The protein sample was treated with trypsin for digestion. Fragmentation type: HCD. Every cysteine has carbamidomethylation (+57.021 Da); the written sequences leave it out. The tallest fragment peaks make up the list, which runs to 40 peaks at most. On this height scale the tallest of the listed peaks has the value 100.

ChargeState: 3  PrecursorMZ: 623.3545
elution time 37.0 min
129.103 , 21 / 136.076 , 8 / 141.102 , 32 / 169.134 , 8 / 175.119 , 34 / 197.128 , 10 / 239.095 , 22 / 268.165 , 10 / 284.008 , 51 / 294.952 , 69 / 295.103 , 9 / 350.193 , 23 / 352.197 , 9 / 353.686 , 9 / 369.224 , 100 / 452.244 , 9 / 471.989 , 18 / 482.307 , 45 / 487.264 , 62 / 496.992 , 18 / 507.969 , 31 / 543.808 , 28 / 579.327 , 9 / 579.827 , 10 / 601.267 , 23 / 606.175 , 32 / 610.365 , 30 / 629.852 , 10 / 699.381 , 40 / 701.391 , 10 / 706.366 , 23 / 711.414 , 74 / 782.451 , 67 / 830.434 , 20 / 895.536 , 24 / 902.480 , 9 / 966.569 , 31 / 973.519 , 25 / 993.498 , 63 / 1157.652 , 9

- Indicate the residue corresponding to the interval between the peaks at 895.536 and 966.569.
  The difference is 71.033, which corresponds to alanine (A), residue mass 71.037.

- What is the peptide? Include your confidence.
  1) KHGQPGTPVAIATQLPPR, almost certain, 99%

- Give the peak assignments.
  175.119 y1 +R, 369.224 y3 +PP, 482.307 y4 +L, 610.365 y5 +Q, 711.414 y6 +T, 782.451 y7 +A, 895.536 y8 +I, 966.569 y9 +A, 706.366 b7, 353.686 b7 2+, 902.480 b9 +PV, 973.519 b10 +A, 487.264 b10 2+, 543.808 b11 2+ +I, 1157.652 b12 +A, 579.327 b12 2+, 629.852 b13 2+ +T, 352.197 y3-NH3, 169.134 int PV-CO, 197.128 int PV, 268.165 int PVA, 579.827 b12 2+ 13C